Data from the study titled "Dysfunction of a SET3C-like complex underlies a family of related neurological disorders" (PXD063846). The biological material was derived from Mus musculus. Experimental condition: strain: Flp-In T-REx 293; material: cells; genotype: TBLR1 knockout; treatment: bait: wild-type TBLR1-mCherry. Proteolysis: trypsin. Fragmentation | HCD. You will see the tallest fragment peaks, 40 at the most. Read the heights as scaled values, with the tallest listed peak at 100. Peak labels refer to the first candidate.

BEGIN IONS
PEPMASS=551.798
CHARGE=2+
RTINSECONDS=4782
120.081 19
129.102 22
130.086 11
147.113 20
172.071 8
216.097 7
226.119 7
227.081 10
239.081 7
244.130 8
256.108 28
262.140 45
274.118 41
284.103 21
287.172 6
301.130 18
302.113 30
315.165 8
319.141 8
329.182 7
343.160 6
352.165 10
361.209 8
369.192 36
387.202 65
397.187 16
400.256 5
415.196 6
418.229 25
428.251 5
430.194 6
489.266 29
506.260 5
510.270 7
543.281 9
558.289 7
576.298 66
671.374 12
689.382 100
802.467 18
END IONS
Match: no reliable match